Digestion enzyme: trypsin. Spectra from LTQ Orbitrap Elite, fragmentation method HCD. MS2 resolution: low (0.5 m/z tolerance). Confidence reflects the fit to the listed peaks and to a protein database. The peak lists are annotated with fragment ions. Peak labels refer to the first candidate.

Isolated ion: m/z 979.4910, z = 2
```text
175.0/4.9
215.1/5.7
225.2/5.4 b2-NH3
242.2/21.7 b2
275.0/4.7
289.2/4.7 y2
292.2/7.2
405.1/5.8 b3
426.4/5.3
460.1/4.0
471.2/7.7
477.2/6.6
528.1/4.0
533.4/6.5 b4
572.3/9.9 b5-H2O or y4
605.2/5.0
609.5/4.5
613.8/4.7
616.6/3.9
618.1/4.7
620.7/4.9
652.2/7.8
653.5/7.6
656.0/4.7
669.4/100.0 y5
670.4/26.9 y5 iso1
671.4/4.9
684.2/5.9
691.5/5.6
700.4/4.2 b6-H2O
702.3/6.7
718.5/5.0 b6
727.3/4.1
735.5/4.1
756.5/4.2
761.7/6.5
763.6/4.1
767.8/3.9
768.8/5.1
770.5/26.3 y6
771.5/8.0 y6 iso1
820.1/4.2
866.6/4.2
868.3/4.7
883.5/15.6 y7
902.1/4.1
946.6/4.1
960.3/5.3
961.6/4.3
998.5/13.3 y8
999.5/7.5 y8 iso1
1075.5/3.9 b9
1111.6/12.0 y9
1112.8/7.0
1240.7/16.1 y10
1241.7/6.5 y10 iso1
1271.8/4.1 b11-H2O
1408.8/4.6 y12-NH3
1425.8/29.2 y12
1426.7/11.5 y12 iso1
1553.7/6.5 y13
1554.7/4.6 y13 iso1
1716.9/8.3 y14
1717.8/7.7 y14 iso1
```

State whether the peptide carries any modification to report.
Modifications to report: none.

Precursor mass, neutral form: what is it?
1956.967 Da, where the mass equals 2 times (m/z − 1.00728).

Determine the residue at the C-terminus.
R (arginine).

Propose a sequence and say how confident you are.
IQYQGQEIDLTPPWNR (near certain, 99%)